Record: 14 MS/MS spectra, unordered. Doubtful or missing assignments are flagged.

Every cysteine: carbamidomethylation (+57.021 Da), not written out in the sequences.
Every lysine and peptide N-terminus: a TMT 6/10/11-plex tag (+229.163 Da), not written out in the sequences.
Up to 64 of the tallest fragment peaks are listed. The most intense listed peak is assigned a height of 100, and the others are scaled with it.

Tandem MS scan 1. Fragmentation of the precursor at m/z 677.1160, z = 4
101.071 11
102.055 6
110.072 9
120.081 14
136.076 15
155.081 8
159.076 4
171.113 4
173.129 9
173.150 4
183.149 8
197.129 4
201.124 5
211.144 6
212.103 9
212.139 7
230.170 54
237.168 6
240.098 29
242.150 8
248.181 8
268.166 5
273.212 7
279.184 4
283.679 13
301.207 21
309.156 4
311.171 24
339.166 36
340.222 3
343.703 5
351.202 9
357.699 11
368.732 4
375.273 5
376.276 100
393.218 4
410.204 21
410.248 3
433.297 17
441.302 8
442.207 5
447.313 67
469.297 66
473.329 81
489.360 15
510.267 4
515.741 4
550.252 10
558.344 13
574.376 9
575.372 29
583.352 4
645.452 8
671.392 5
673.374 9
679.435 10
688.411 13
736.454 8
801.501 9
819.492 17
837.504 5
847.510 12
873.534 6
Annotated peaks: none
Call: unidentified

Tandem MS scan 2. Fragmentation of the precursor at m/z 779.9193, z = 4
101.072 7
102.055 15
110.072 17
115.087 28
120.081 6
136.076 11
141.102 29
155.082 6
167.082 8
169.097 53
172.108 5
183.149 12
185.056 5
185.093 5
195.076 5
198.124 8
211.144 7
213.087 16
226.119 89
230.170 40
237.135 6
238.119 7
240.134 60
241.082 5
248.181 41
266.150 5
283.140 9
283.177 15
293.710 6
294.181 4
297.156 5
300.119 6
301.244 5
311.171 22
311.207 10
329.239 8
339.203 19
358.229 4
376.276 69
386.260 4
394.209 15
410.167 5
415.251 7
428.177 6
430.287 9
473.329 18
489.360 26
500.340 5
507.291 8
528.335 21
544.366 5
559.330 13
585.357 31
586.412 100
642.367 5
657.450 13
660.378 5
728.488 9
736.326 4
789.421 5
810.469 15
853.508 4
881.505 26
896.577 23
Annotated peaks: none
Call: unassigned

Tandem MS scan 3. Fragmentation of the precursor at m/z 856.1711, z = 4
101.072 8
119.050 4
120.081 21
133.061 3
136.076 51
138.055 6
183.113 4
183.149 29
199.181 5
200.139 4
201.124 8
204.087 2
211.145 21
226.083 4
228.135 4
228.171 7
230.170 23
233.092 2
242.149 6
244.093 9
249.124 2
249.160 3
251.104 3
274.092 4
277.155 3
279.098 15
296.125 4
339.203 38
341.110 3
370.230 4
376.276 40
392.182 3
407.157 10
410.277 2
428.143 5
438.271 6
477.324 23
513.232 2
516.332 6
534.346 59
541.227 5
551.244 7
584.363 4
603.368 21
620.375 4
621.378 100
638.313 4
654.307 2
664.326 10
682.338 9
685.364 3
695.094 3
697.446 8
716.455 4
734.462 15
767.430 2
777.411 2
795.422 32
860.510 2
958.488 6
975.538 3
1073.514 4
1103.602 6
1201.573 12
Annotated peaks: none
Call: unidentified

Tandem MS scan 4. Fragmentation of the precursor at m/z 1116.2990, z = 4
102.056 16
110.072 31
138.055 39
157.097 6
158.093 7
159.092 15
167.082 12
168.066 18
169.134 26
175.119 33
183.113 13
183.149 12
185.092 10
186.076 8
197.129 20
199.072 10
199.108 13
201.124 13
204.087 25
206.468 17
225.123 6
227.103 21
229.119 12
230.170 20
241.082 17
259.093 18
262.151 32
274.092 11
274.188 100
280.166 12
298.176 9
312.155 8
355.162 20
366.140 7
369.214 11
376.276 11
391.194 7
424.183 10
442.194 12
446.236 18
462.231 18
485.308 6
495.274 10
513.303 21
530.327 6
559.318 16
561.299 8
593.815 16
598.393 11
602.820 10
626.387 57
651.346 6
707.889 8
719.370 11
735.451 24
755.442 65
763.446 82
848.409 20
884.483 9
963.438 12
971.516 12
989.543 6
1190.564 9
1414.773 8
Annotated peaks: none
Call: none found

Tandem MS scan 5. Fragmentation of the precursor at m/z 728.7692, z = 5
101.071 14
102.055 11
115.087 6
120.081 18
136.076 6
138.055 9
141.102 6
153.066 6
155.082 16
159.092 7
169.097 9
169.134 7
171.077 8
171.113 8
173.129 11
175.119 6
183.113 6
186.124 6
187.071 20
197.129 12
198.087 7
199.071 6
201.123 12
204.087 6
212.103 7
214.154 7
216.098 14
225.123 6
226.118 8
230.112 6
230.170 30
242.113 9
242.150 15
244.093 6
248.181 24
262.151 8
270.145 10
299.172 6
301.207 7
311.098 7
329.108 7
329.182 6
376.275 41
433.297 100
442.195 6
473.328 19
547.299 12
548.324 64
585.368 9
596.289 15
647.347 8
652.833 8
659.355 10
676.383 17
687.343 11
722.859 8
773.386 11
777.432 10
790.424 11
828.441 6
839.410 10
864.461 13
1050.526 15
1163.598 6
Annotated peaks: none
Call: no reliable match

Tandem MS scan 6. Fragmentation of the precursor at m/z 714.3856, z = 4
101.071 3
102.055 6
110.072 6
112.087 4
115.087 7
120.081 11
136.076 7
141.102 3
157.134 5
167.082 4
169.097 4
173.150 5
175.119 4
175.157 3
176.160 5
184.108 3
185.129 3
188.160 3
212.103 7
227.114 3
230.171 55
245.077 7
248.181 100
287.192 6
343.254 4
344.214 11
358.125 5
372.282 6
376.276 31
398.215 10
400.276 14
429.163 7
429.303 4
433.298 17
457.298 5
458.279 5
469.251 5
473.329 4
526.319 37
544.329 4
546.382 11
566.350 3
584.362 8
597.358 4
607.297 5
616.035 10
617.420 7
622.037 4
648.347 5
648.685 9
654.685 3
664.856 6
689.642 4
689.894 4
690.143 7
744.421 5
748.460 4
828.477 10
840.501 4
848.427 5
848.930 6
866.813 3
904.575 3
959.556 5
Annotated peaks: none
Call: no confident match

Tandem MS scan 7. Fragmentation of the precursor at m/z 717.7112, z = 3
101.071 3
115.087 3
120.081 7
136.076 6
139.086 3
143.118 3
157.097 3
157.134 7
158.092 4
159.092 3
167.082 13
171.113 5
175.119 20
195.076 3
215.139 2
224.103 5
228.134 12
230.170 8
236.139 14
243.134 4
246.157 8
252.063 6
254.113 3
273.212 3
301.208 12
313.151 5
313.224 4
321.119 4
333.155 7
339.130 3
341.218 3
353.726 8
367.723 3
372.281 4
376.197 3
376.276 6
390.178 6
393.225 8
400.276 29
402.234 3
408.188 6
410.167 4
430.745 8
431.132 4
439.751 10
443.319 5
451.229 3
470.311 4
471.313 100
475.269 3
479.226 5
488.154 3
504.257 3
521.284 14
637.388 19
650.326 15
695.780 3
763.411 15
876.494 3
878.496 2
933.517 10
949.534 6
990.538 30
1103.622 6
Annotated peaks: none
Call: unidentified

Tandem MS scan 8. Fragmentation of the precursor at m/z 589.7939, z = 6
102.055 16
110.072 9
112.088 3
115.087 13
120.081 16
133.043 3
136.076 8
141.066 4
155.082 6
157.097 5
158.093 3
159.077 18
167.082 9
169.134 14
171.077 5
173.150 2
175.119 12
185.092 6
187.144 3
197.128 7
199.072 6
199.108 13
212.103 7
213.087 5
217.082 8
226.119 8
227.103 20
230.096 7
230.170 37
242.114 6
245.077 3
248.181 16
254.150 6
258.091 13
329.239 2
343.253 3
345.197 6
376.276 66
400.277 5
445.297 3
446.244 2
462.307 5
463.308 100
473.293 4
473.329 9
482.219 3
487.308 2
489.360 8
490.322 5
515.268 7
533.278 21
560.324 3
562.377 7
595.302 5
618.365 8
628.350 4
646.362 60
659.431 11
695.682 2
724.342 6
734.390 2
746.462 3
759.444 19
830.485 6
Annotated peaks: none
Call: unassigned

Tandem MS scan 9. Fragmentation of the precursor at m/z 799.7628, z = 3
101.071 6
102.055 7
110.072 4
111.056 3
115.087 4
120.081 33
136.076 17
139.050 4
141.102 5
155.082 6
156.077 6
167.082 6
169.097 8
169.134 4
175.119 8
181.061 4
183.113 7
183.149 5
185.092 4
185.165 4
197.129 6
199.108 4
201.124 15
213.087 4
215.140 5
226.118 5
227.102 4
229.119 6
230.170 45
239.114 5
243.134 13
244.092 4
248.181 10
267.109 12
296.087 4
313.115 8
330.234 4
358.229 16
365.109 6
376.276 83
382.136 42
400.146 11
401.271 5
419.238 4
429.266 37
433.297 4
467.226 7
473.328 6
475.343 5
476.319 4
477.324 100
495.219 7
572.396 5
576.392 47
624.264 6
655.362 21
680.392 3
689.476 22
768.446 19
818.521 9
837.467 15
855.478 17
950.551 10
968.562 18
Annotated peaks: none
Call: unidentified

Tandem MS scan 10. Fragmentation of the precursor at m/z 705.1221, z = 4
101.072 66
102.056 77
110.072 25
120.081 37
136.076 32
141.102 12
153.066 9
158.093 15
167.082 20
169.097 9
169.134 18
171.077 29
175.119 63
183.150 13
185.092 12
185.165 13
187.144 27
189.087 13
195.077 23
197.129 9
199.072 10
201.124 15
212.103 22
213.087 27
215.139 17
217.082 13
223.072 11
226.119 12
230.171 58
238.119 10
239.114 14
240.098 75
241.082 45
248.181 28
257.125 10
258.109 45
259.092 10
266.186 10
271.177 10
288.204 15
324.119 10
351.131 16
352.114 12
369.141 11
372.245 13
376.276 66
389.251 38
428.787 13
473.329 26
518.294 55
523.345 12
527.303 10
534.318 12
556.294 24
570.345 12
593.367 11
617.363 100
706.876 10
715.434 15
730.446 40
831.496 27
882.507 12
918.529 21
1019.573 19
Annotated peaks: none
Call: no peptide assigned

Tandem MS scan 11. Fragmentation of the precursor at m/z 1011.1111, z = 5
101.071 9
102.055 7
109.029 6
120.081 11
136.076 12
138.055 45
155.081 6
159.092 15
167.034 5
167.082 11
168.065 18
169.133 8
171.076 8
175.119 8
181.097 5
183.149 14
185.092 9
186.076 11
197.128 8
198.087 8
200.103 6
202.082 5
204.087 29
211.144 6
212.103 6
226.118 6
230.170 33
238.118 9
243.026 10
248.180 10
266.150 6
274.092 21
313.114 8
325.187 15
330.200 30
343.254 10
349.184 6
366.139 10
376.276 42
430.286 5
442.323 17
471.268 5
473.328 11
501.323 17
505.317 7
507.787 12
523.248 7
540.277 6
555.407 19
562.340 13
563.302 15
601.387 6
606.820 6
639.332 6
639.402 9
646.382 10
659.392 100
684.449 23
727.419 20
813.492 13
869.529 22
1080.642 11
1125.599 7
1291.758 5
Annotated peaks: none
Call: unidentified

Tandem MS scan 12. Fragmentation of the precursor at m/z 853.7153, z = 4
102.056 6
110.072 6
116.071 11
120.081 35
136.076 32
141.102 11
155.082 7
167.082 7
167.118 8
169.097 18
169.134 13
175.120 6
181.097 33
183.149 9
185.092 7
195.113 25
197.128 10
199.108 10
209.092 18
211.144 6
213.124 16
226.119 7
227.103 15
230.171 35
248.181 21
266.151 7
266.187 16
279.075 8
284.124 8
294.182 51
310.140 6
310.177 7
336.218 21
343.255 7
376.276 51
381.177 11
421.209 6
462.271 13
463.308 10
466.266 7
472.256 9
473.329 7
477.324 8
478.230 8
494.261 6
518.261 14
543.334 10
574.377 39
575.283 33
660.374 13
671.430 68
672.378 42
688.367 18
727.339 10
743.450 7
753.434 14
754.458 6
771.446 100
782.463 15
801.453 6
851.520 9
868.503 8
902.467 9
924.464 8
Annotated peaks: none
Call: no reliable match

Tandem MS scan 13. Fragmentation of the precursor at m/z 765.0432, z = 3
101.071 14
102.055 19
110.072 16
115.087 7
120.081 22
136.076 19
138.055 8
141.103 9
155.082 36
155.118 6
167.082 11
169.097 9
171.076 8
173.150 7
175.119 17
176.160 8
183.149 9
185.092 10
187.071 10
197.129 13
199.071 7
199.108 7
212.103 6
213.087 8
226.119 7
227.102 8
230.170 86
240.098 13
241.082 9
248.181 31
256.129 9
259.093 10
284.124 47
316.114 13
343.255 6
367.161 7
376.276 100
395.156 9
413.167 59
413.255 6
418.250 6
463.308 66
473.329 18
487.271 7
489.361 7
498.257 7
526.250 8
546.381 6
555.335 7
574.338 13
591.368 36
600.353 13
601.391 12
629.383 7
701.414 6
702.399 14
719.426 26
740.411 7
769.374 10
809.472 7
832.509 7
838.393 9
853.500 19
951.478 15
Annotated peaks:
101.07 Imm-Q
102.06 Imm-E
230.17 whole tag
284.12 int(PGE)
316.11 int(GEE)
376.28 y(1)
413.17 int(PGEE)
418.25 b(2)
463.31 y(2)
487.27 b(3)-H3PO4
526.25 int(PGEEI)
574.34 y(3)-NH3
591.37 y(3)
600.35 b(4)-H3PO4
701.41 y(4)-H2O
702.40 y(4)-NH3
719.43 y(4)
769.37 b(5)
832.51 y(5)
838.39 b(6)-H3PO4
951.48 b(7)-H3PO4
Call: STS(ph)LAS(ph)IPGEEIQQSK
How sure: 95%

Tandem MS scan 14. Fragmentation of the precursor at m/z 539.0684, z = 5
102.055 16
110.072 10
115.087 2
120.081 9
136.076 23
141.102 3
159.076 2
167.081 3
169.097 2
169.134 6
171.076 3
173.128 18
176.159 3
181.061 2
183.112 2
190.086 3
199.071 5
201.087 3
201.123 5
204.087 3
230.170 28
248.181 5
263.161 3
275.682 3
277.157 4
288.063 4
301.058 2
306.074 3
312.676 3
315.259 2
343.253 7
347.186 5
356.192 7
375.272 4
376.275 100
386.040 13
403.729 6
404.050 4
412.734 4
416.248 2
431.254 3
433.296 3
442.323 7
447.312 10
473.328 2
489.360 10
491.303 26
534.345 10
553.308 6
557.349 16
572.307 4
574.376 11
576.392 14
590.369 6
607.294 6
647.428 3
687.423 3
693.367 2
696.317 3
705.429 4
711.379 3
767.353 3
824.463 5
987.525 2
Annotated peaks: none
Call: unassigned

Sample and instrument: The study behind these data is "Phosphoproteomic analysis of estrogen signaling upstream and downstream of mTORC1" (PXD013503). Origin (species): Homo sapiens. Cells digested with trypsin, TMT-labelled, phosphopeptide-enriched and fractionated; LC-MS/MS on a Q Exactive. Which instrument? Q Exactive.